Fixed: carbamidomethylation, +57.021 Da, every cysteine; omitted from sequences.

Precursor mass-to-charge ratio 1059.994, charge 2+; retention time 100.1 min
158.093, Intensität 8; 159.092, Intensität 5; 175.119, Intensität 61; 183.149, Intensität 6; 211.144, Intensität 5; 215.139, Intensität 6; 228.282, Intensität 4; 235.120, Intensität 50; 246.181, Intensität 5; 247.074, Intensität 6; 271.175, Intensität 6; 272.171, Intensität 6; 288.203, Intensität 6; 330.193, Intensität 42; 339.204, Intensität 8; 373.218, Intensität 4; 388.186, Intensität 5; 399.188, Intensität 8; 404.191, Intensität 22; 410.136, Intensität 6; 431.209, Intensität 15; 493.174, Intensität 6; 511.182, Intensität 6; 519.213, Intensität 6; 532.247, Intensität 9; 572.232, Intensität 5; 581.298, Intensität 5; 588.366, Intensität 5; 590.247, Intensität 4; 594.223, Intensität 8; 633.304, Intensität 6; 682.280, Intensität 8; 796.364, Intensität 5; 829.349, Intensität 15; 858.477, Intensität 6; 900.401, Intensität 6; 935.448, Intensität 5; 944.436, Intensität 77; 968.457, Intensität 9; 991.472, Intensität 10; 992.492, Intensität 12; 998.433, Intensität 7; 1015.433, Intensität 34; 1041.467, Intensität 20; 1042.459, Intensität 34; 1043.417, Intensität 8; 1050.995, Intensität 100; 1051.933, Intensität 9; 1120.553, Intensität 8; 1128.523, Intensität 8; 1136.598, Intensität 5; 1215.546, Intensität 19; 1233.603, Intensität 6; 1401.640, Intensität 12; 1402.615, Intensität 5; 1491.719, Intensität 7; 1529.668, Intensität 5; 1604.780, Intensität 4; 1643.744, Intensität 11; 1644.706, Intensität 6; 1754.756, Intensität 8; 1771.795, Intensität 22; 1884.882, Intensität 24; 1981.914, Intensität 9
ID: HPLQNQWSLWFYDNDR
Probability: 99%
Backbone bonds with an ion: 14 of 15
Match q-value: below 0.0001
Source protein: eIF-4F 25 kDa subunit (732913, Q1HPI1)
Protein's organism: Bombyx mori
Observed mass: 2117.973 Da
Marked peaks:
158.093, Intensität 8 <y1-NH3>; 159.092, Intensität 5 <W immonium>; 175.119, Intensität 61 <y1>; 183.149, Intensität 6 <internal-PL-CO>; 211.144, Intensität 5 <internal-PL>; 215.139, Intensität 6 <none>; 228.282, Intensität 4 <none>; 235.120, Intensität 50 <b2>; 246.181, Intensität 5 <none>; 247.074, Intensität 6 <none>; 271.175, Intensität 6 <none>; 272.171, Intensität 6 <none>; 288.203, Intensität 6 <none>; 330.193, Intensität 42 <b3-H2O>; 339.204, Intensität 8 <internal-PLQ>; 373.218, Intensität 4 <none>; 388.186, Intensität 5 <none>; 399.188, Intensität 8 <none>; 404.191, Intensität 22 <y3>; 410.136, Intensität 6 <none>; 431.209, Intensität 15 <none>; 493.174, Intensität 6 <none>; 511.182, Intensität 6 <none>; 519.213, Intensität 6 <y4>; 532.247, Intensität 9 <none>; 572.232, Intensität 5 <none>; 581.298, Intensität 5 <none>; 588.366, Intensität 5 <none>; 590.247, Intensität 4 <none>; 594.223, Intensität 8 <none>; 633.304, Intensität 6 <none>; 682.280, Intensität 8 <y5>; 796.364, Intensität 5 <none>; 829.349, Intensität 15 <y6>; 858.477, Intensität 6 <none>; 900.401, Intensität 6 <none>; 935.448, Intensität 5 <none>; 944.436, Intensität 77 <none>; 968.457, Intensität 9 <none>; 991.472, Intensität 10 <b8>; 992.492, Intensität 12 <none>; 998.433, Intensität 7 <none>; 1015.433, Intensität 34 <y7>; 1041.467, Intensität 20 <none>; 1042.459, Intensität 34 <none>; 1043.417, Intensität 8 <none>; 1050.995, Intensität 100 <precursor-H2O 2+>; 1051.933, Intensität 9 <none>; 1120.553, Intensität 8 <none>; 1128.523, Intensität 8 <y8>; 1136.598, Intensität 5 <none>; 1215.546, Intensität 19 <y9>; 1233.603, Intensität 6 <none>; 1401.640, Intensität 12 <y10>; 1402.615, Intensität 5 <none>; 1491.719, Intensität 7 <none>; 1529.668, Intensität 5 <y11>; 1604.780, Intensität 4 <none>; 1643.744, Intensität 11 <y12>; 1644.706, Intensität 6 <none>; 1754.756, Intensität 8 <y13-NH3>; 1771.795, Intensität 22 <y13>; 1884.882, Intensität 24 <y14>; 1981.914, Intensität 9 <y15>

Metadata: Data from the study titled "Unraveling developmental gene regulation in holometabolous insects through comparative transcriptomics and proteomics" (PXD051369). Derived from Bombyx mori. Cryo-milled whole animals lysed in LDS/DTT, short NuPAGE gel run, in-gel trypsin digestion, C18 StageTips; 50 cm C18 nanoLC, Orbitrap Exploris 480, positive mode, top-20 DDA; MaxQuant LFQ. Recorded for this sample: material: whole animal; time: pupa, day 3 post-pupation; stage: pupa. The peptides result from digestion with trypsin. Instrument: Orbitrap Exploris 480; fragmentation: HCD.